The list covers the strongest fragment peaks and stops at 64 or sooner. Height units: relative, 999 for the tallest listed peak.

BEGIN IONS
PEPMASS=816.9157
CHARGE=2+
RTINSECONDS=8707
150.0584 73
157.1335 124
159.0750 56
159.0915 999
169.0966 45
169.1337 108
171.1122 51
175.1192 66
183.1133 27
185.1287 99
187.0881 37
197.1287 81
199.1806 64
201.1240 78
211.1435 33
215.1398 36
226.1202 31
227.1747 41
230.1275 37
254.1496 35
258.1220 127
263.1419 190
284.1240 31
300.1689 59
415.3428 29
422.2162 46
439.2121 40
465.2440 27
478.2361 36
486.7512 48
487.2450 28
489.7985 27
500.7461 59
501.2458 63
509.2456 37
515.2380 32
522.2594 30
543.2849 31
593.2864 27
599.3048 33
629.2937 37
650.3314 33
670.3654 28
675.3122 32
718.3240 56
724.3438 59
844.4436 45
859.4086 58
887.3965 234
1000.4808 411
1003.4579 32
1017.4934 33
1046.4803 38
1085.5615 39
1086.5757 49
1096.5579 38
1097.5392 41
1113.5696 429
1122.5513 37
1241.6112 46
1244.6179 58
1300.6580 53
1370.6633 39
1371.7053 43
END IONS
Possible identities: {"GVQHSTGGYLLWALM": "99%"}
Modified residues: none; Bond coverage: 9 of 14; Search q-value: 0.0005; Protein: Acetyl-coenzyme A synthetase (acsA, Q1LL27); Measured neutral mass: 1631.817 Da
Fragment ions:
150.0584 y1
263.1419 y2
422.2162 b4
509.2456 b5
724.3438 b8
887.3965 b9
1000.4808 b10
500.7461 b10^2
1113.5696 b11
650.3314 b12^2
1370.6633 b13
1096.5579 b11-NH3
859.4086 a9
157.1335 AL-CO internal
159.0750 TG internal
185.1287 AL internal
199.1806 LL-CO internal
227.1747 LL internal
230.1275 WA-CO internal
258.1220 WA internal
300.1689 LW internal
159.0915 imm W
501.2458 b10^2+i

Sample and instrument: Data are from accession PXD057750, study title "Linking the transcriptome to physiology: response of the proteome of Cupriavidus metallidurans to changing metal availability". Material from Cupriavidus metallidurans CH34 was analysed. Conditions of this sample: medium: Tris-buffered mineral salt medium with sodium gluconate. Proteolysis was carried out with trypsin. Which instrument and fragmentation? Orbitrap Exploris 480 and HCD.